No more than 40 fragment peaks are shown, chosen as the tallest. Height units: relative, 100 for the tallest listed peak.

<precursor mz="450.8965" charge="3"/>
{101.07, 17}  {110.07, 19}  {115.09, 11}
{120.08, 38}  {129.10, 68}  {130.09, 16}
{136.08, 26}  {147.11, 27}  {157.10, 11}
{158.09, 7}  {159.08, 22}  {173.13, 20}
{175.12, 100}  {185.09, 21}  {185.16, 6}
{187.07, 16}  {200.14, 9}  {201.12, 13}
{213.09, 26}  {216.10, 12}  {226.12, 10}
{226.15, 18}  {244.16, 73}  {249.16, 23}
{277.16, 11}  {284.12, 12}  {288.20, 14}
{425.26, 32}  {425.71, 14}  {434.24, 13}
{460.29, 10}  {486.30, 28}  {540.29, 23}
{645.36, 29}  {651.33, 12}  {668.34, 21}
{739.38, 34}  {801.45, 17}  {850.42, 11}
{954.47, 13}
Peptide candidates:
1. LPDASQAQDHLR [confident]
PTMs: none
Formula: C56H91N19O20
Monoisotopic mass: 1349.6688 Da
Error: -0.8 ppm
Share of listed intensity explained: 37%
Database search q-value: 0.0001
Source protein: Cytochrome c peroxidase, mitochondrial (ccp-1, Q7SDV9)
Species: Neurospora crassa
Measured neutral mass: 1349.668 Da
Order taken from the database: L1-A4, S5-Q6
Ion assignments:
* 175.12 = y1
* 739.38 = y6
* 425.26 = y3
* 540.29 = y4
* 668.34 = y5
* 110.07 = imm. H
* 101.07 = imm. Q
* 288.20 = y2
* 425.71 = y7-NH3^2
* 954.47 = y8
* 651.33 = y5-NH3
* 284.12 = PDA internal
* 850.42 = y7-NH3
* 158.09 = y1-NH3

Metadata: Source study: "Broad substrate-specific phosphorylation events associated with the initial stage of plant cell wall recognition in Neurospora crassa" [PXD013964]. Organism(s): Neurospora crassa. Sample conditions: strain: FGSC 2489; genotype: wild type; medium: Vogel's salts, pre-grown on 2% sucrose; treatment: glucomannodextrins; dose: 2 mM; time: 2 minute. The peptides result from digestion with trypsin. Instrument = Q Exactive.